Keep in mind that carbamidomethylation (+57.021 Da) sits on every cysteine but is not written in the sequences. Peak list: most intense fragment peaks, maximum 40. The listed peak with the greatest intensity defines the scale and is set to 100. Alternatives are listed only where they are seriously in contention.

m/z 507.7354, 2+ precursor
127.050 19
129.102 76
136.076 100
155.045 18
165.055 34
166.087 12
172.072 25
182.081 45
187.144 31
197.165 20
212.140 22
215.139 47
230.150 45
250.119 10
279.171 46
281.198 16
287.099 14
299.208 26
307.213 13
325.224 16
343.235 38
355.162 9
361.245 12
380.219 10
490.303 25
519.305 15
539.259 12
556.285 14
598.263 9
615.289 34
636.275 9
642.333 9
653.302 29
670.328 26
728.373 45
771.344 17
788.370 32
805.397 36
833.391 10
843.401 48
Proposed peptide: GNDLRNYY (0.99)
Chemical formula: C44H63N13O15; Protein: NADH dehydrogenase [ubiquinone] 1 alpha subcomplex subunit 10, mitochondrial (nuo-4, Q21233); Residues: 115-122; Order not fixed by the main ion series: G1-N2
Labelled peaks: immonium Y 136.076; b2-17 155.045; b2 172.072; y1 182.081; b3 287.099; b5-17 539.259; b5 556.285; y4-17 598.263; y4 615.289; a6 642.333; b6-17 653.302; b6 670.328; y5 728.373; a7 805.397; b7 833.391; y6 843.401

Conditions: The sample analysed here came from Caenorhabditis elegans. Conditions of this sample: strain: syp-4::ha(ie29); gfp::cosa-1(meIs8); genotype: HA-tagged SYP-4, GFP-tagged COSA-1; material: meiotic nuclei from germline; time: young adult (48 hours after L1); medium: peptone-enriched nematode growth medium with E. coli OP50; treatment: bait: anti-HA antibody (SYP-4::HA); extract: anti-HA immunoprecipitation, in-gel digestion. The digest was prepared with chymotrypsin.